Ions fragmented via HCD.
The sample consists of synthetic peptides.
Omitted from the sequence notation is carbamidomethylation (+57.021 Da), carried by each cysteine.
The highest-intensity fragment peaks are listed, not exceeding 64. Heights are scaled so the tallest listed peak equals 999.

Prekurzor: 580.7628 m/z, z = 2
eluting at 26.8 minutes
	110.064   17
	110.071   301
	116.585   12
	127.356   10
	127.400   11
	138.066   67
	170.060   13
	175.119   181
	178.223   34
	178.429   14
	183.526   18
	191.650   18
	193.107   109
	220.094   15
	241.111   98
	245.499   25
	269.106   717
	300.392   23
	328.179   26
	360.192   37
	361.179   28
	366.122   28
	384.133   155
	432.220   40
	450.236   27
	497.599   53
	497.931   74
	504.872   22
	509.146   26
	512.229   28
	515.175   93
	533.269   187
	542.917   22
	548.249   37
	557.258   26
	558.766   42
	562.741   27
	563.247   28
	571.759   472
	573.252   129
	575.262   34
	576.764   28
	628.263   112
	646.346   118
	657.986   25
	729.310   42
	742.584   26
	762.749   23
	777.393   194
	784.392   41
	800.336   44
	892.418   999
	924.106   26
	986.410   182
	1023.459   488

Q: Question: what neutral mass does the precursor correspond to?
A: In daltons, 1159.511, from (m/z − 1.00728) × 2.

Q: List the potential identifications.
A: HMDMLTAADR
Probability: 99%

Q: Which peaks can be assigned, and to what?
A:
ion	m/z
y1 +R	175.119
y3 +AD	361.179
y4 +A	432.220
y5 +T	533.269
y6 +L	646.346
y7 +M	777.393
y8 +D	892.418
y9 +M	1023.459
y9^2	512.229
b2 +HM	269.106
b3 +D	384.133
b4 +M	515.175
b5 +L	628.263
b6 +T	729.310
b7 +A	800.336
b9 +AD	986.410
b3-18	366.122
a2	241.111
precursor-18^2	571.759
Imm-H	110.071

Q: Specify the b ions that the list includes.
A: b2, b3, b4, b5, b6, b7 and b9.

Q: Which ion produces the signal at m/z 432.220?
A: Ion: y4. m/z: 432.220. Corresponds to the last 4 residues (AADR), charge 1+.